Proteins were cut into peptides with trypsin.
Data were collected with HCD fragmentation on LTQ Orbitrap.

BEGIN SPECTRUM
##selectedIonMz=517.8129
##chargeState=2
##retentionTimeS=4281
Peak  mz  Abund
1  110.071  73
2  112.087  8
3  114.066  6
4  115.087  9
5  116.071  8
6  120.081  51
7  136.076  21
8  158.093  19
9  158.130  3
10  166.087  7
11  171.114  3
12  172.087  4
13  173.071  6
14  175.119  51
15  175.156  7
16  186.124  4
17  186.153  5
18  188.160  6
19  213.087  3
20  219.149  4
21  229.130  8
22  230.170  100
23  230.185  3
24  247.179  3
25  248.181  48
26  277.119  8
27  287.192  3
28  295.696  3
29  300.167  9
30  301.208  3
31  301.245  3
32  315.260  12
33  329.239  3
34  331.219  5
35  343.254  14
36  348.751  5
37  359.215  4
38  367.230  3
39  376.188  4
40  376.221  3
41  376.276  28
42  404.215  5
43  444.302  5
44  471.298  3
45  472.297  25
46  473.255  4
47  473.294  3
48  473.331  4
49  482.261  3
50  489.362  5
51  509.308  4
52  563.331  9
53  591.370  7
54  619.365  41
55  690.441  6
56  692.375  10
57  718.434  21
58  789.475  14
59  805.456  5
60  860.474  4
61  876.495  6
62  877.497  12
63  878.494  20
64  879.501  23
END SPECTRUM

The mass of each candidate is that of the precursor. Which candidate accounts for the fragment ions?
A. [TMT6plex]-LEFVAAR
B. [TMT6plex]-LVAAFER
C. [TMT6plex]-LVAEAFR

[TMT6plex]-LEFVAAR, choice A. b and y ion matches: 8 for A, 3 for B and 3 for C.

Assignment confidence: 98%
Labelled peaks: Imm-R-17 112.087; Imm-F 120.081; y1-17 158.093; y1 175.119; y2-17 229.130; intact tag 230.170; y3-17 300.167; a1 315.260; b1 343.254; int. EFV 376.188; a2 444.302; b2 472.297; y5 563.331; a3 591.370; b3 619.365; a4 690.441; y6 692.375; b4 718.434; b5 789.475